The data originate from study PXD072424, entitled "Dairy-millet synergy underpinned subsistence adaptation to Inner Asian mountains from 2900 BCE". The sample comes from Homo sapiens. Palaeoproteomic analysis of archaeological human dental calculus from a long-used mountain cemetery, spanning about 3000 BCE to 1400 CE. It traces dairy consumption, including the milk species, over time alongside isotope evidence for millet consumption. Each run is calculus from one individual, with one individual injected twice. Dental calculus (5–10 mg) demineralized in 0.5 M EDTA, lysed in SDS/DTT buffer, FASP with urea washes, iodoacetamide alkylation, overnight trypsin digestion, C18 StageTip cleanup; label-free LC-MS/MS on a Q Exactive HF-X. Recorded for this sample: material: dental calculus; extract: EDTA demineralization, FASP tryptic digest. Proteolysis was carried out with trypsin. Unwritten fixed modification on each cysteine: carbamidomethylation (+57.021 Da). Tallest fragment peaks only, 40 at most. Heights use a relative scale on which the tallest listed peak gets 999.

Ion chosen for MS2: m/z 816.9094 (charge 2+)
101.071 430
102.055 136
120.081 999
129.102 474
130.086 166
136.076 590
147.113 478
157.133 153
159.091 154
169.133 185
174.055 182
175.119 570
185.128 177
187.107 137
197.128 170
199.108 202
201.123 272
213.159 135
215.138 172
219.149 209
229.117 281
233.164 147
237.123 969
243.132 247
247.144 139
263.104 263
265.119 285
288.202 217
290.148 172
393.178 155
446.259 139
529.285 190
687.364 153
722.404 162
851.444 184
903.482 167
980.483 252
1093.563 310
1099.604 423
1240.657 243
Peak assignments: 147.113 y1, 446.259 y4, 722.404 y6, 851.444 y7, 980.483 y8, 1093.563 y9, 1240.657 y10, 265.119 b2, 393.178 b3, 129.102 y1-H2O, 130.086 y1-NH3, 237.123 a2, 157.133 internal AI-CO, 185.128 internal AI, 201.123 internal LD-CO, 215.138 internal LQ(+0.98)-CO, 229.117 internal LD, 243.132 internal LQ(+0.98), 101.071 immonium Q, 102.055 immonium E, 120.081 immonium F, 136.076 immonium Y
Suggested sequence: TYQFLQ(+0.98)EYLDAIK - almost certain, 99%
Chemical formula: C77H113N15O24
Theoretical neutral mass: 1631.8083 Da
Error: -2.5 ppm
Bond coverage: 8 of 12
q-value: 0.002
Protein match: Serpin B4 (SERPINB4, P48594)
Position in protein: 112-124
Observed mass: 1631.804 Da
Residues whose order the peaks leave open: T1-Y2, Y8-L9, D10-I12